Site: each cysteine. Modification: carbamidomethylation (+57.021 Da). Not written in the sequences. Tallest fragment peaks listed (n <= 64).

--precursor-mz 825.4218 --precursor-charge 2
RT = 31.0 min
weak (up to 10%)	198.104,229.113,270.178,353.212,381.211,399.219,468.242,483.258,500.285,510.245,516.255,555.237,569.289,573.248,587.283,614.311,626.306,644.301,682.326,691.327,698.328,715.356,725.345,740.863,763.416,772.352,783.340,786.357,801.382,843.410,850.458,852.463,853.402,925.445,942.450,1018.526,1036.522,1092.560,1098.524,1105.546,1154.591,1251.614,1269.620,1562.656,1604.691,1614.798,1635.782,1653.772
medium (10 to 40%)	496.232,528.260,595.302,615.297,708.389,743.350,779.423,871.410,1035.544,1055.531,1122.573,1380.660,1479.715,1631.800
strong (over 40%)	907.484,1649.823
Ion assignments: 381.211 -> y3+ +FSK, 496.232 -> y4+ +D, 595.302 -> y5+ +V, 708.389 -> y6+ +I, 779.423 -> y7+ +A, 850.458 -> y8+ +A, 907.484 -> y9+ +G, 1035.544 -> y10+ +Q, 1122.573 -> y11+ +S, 1251.614 -> y12+ +E, 626.306 -> y12++, 1380.660 -> y13+ +E, 1479.715 -> y14+ +V, 270.178 -> b3+ +GLV, 399.219 -> b4+ +E, 528.260 -> b5+ +E, 615.297 -> b6+ +S, 743.350 -> b7+ +Q, 871.410 -> b9+ +GA, 942.450 -> b10+ +A, 1055.531 -> b11+ +I, 1154.591 -> b12+ +V, 1269.620 -> b13+ +D, 1018.526 -> y10-NH3+, 1105.546 -> y11-NH3+, 682.326 -> y13-NH3++, 510.245 -> b5-H2O+, 725.345 -> b7-H2O+, 783.340 -> b8-NH3+, 853.402 -> b9-H2O+, 715.356 -> a7+, 843.410 -> a9+, 1649.823 -> precursor+
Plausible peptides:
  GLVEESQGAAIVDFSK (almost certain, 99%)
Formula: C72H116N18O26
Precursor error: -1.1 ppm
Intensity explained: 81%
Bonds covered: 12 of 15
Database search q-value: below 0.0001
Precursor neutral mass: 1648.829 Da
Order taken from the database: G1-L2, F14-K16

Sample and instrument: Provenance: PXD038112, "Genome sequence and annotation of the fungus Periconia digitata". Origin (species): Periconia digitata. Recorded for this sample: strain: Y3 (CNCM I-4278); material: mycelium. Digest: trypsin. Data acquired on timsTOF Pro.